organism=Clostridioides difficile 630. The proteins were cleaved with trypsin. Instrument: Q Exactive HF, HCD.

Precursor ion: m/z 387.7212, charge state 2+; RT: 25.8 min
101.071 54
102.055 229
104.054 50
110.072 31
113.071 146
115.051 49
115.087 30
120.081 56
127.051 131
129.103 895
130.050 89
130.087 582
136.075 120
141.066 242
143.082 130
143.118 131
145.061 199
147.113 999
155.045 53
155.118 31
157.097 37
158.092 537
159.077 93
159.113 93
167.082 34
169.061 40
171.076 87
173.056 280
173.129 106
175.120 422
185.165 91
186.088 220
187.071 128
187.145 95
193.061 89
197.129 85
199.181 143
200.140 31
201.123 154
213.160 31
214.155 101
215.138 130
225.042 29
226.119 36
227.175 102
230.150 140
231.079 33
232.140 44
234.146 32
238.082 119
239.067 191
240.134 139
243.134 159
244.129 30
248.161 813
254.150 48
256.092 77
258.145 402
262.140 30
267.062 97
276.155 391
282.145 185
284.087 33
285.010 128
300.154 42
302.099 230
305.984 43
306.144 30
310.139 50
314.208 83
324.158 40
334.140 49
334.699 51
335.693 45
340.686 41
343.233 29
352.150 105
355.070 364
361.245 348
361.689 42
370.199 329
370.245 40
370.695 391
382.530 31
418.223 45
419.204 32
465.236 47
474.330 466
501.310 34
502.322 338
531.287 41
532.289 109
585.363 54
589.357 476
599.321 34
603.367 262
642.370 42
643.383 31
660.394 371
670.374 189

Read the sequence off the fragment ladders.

A neutral mass of 773.428 Da follows from the precursor at m/z 387.7212 with charge 2+.

We read the y series from the C-terminus, starting from water plus a proton (19.018):
y1 147.113: +128.095 = K
y2 276.155: +129.042 = E
y4 502.322: +226.167 = possibly L/I + L/I
y5 589.357: +87.035 = S
y6 660.394: +71.037 = A
The whole peptide (MH+) lies 114.04 above the last y ion, matching N

Result: NAS<226.167>EK, incomplete where a mass is shown.

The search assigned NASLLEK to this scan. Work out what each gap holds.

226.167 = LL (calculated 226.168)
Whole peptide: calculated 773.428 Da, measured 773.428.

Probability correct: 95%
Annotated peaks: 147.11: y1 | 276.16: y2 | 502.32: y4 | 589.36: y5 | 660.39: y6 | 186.09: b2 | 129.10: y1-18 | 130.09: y1-17 | 258.15: y2-18 | 169.06: b2-17 | 256.09: b3-17 | 158.09: a2 | 314.21: int. SLL | 102.06: Imm-E